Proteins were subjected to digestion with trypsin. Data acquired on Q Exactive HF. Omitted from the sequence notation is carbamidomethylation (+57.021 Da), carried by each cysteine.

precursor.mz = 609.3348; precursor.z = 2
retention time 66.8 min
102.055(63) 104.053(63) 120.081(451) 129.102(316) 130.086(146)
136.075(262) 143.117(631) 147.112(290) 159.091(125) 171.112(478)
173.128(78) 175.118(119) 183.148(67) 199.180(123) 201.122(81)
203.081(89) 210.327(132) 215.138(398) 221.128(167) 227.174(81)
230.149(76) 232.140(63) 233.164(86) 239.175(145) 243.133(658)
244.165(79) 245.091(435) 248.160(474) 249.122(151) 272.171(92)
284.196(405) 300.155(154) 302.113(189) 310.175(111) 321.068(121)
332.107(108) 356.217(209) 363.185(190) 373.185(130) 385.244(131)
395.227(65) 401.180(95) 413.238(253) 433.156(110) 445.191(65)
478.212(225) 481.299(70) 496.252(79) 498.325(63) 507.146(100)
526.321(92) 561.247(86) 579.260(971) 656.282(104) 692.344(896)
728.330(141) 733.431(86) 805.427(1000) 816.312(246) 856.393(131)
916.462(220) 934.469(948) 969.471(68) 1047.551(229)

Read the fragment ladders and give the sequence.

Neutral mass 1216.655 Da (precursor m/z 609.3348, 2+).

y series | from C-terminus | start H2O + H+ (19.018):
y1 147.112: +128.094 = K
y2 248.160: +101.048 = T
y3 363.185: +115.025 = D
y4 478.212: +115.027 = D
y5 579.260: +101.048 = T
y6 692.344: +113.084 = L/I
y7 805.427: +113.083 = L/I
y8 934.469: +129.042 = E
y9 1047.551: +113.082 = L/I
Gap between the last y ion and the whole peptide (MH+): 170.11 = a gap consistent with A + V, or G + L/I

With a proton (1.007) as the starting point, the b ladder from the N-terminus reads:
b2 171.112: +170.105 = a gap consistent with A + V, or G + L/I
b3 284.196: +113.084 = L/I
b4 413.238: +129.042 = E
b5 526.321: +113.083 = L/I

Reading, N- to C-terminus: (170.105 Da)LELLTDDTK (unresolved stretches are given as masses). Mass does not tell L from I, so L stands for either.

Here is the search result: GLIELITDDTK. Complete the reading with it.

Gap 170.105 -> GL (170.106)
Whole peptide: calculated 1216.655 Da, measured 1216.655.

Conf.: 99%
Peaks accounted for:
  102.055 imm(E)
  129.102 y1-H2O
  130.086 y1-NH3
  143.117 a2
  147.112 y1
  171.112 b2
  199.180 LI-CO internal
  215.138 IT internal
  227.174 LI internal
  230.149 y2-H2O
  243.133 IE internal
  248.160 y2
  284.196 b3
  332.107 TDD internal
  356.217 LIE internal
  363.185 y3
  385.244 a4
  395.227 b4-H2O
  413.238 b4
  433.156 TDDT internal
  445.191 ITDD internal
  478.212 y4
  498.325 a5
  526.321 b5
  561.247 y5-H2O
  579.260 y5
  692.344 y6
  805.427 y7
  916.462 y8-H2O
  934.469 y8
  1047.551 y9